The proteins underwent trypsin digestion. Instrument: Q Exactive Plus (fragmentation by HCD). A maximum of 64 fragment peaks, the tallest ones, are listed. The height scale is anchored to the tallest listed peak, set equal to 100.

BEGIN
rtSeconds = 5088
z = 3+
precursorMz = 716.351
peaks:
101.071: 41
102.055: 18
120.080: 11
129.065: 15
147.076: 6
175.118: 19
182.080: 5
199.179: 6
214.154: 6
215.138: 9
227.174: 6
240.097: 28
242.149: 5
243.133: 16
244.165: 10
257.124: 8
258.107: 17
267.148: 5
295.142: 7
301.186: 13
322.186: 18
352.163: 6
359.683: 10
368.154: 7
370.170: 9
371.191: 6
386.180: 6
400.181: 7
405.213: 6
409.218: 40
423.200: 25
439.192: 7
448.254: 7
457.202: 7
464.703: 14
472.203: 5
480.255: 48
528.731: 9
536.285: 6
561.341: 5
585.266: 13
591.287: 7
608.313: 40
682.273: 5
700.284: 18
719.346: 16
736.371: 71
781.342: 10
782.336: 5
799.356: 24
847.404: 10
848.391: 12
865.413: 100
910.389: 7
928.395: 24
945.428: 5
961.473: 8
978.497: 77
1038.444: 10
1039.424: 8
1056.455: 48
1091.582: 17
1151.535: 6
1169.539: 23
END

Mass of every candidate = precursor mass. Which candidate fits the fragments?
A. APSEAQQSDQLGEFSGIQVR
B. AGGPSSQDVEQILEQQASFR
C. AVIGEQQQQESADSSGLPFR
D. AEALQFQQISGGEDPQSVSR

AGGPSSQDVEQILEQQASFR, choice B. Matching b and y ions: 2 for A, 18 for B, 2 for C and 2 for D.

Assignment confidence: very high
Peak annotations: 175.118 y1+, 322.186 y2+, 409.218 y3+, 480.255 y4+, 608.313 y5+, 736.371 y6+, 865.413 y7+, 978.497 y8+, 1091.582 y9+, 129.065 b2+, 370.170 b5+, 457.202 b6+, 585.266 b7+, 700.284 b8+, 799.356 b9+, 928.395 b10+, 1056.455 b11+, 1169.539 b12+, 591.287 y5-NH3+, 719.346 y6-NH3+, 359.683 y6-H2O++, 847.404 y7-H2O+, 848.391 y7-NH3+, 961.473 y8-NH3+, 352.163 b5-H2O+, 439.192 b6-H2O+, 682.273 b8-H2O+, 781.342 b9-H2O+, 782.336 b9-NH3+, 910.389 b10-H2O+, 1038.444 b11-H2O+, 1039.424 b11-NH3+, 1151.535 b12-H2O+, 101.071 a2+, 199.179 internal IL-CO, 214.154 internal QI-CO, 215.138 internal LE-CO, 227.174 internal IL, 240.097 internal EQ-H2O, 242.149 internal QI, 243.133 internal LE, 257.124 internal QQ, 258.107 internal EQ, 371.191 internal EQI, 400.181 internal PSSQ, 472.203 internal QDVE, 102.055 E immonium, 120.080 F immonium